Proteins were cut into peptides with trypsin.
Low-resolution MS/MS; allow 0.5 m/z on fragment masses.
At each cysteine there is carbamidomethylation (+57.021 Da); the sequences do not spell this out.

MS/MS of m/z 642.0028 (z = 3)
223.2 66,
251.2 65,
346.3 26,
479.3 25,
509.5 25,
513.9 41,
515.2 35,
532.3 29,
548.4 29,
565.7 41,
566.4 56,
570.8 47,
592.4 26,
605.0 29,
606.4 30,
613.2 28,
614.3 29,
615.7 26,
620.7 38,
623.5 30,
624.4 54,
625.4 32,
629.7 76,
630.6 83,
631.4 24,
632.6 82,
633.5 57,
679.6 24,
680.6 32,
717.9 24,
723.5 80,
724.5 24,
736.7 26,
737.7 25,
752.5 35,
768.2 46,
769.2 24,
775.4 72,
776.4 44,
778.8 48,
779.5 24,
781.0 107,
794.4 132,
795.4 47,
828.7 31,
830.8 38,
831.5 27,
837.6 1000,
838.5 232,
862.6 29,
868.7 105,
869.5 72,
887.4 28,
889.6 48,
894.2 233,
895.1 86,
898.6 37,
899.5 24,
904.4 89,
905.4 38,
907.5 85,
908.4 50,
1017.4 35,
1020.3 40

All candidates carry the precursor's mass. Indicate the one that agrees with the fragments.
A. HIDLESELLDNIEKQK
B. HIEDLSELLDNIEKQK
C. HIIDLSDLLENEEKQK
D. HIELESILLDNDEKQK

Option C, HIIDLSDLLENEEKQK. Series b and y, matched ions: 9 for A, 6 for B, 20 for C and 5 for D.

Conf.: 99%
Peak identities:
| m/z | ion |
|---|---|
| 223.2 | a_2 |
| 251.2 | b_2 |
| 479.3 | b_4 |
| 532.3 | y_4 |
| 592.4 | b_5 |
| 632.6 | b_11++ |
| 723.5 | y_12++ |
| 775.4 | y_6 |
| 781.0 | y_13++ |
| 794.4 | b_7 |
| 795.4 | b_7 isotope |
| 837.6 | y_14++ |
| 894.2 | y_15++ |
| 904.4 | y_7 |
| 905.4 | y_7 isotope |
| 907.5 | b_8 |
| 908.4 | b_8 isotope |
| 1017.4 | y_8 |